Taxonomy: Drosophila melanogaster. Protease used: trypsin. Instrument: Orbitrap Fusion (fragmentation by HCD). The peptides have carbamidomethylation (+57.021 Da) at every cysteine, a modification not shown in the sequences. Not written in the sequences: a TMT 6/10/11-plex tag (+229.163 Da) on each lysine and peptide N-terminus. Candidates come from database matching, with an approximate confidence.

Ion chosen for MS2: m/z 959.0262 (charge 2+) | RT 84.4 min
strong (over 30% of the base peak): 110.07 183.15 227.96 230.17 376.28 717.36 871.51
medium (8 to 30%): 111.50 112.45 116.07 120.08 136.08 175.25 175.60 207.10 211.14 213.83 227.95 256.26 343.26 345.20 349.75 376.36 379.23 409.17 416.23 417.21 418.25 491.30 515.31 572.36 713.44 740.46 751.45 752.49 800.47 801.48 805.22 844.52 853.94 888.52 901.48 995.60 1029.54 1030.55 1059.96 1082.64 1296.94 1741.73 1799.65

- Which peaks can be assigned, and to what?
  110.07: H immonium, 120.08: F immonium, 230.17: cleaved tag, 345.20: b1+, 376.28: y1+, 416.23: b2+, 491.30: y2+, 515.31: b3+, 717.36: b5+, 751.45: y4+, 888.52: y5+, 901.48: b7+, 1029.54: b8+, 1030.55: b8+ iso1

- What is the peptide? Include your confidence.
  DAVSDLAQHFLDK, 99%

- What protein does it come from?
  T-complex protein 1 subunit delta (CCT4, Q9VK69), residues 301 to 313.

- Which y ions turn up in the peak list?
  y1, y2, y4 and y5.

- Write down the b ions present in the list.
  b1, b2, b3, b5, b7 and b8.

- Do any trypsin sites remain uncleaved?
  None.